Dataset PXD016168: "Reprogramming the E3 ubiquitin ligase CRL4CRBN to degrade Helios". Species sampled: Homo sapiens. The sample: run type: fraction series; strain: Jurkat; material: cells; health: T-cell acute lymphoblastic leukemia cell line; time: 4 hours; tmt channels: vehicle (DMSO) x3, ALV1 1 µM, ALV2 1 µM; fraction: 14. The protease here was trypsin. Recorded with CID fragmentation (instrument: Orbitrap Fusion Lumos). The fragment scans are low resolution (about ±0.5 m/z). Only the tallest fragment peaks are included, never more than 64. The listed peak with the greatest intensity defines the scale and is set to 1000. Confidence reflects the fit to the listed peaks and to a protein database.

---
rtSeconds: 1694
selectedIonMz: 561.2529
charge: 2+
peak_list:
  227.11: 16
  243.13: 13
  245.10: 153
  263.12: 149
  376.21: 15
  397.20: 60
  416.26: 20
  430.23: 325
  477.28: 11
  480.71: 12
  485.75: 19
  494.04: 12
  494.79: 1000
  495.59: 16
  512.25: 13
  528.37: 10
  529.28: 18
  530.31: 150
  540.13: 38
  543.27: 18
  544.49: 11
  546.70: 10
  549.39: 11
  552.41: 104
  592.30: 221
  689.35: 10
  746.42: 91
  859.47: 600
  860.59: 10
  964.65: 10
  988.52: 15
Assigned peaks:
- y2-18, 245.10
- y2, 263.12
- y3, 376.21
- y5, 530.31
- precursor-18^2, 552.41
- b3, 592.30
- b4, 689.35
- b5, 746.42
- b6, 859.47
- b6 isotope, 860.59
- b7, 988.52
Interpretation: (tmt)-SC(cam)DPGLED [0.99]
PTMs: a TMT 6/10/11-plex tag on the N-terminus and carbamidomethylation on C2; Molecular formula: C42[13C]4H73N10[15N]O19S; Calculated monoisotopic mass: 1120.4909 Da; Precursor error: +0.3 ppm; Explained intensity: 48%; From protein: Exportin-5 (XPO5, Q9HAV4); Species: Homo sapiens; Measured neutral mass: 1120.491 Da